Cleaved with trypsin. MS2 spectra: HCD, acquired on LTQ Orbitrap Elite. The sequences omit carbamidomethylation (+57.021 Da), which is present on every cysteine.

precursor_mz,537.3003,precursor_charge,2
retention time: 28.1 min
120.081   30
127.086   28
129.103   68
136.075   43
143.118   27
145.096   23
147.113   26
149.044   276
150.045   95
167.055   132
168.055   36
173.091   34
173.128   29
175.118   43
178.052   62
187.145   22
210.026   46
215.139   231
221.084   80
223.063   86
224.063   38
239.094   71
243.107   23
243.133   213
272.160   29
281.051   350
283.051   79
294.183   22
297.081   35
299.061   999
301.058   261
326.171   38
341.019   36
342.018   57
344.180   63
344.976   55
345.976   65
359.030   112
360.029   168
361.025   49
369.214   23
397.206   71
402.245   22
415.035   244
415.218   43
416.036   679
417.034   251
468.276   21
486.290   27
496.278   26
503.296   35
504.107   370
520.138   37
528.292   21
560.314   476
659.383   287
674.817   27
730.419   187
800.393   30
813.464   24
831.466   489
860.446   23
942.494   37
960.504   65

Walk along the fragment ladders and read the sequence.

The precursor appears at m/z 537.3003 with charge 2+; its neutral mass is 1072.586 Da.

y ladder, starting at 19.018 for water plus a proton, read from the C-terminus:
y1 175.118: +156.100 = R
y3 402.245: +227.127 = tentatively A + R, or L/I + N, or Q + V, order unknown
y4 503.296: +101.051 = T
y5 560.314: +57.018 = G
y6 659.383: +99.069 = V
y7 730.419: +71.036 = A
y8 831.466: +101.047 = T
y9 960.504: +129.038 = E
Remainder from the last y ion to MH+: 113.09 = L/I

b ladder, read from the N-terminal end, beginning with a proton (1.007):
b2 243.133: +242.126 = tentatively E + L/I, or K + N, order unknown
b3 344.180: +101.047 = T
b4 415.218: +71.038 = A

These singly charged ions give only part of the sequence: LETAVGT(227.127 Da)R. L is written for L/I.

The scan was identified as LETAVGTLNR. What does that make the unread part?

LN accounts for the 227.127 gap (calc. 227.127).
Its calculated mass is 1072.588 Da, and the precursor gives 1072.586.

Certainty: 0.99
Annotated peaks: 175.118 y1; 215.139 a2; 243.133 b2; 272.160 TAV internal; 326.171 b3-H2O; 344.180 b3; 397.206 b4-H2O; 402.245 y3; 415.218 b4; 496.278 b5-H2O; 503.296 y4; 528.292 prec-H2O++; 560.314 y5; 659.383 y6; 730.419 y7; 831.466 y8; 942.494 y9-H2O; 960.504 y9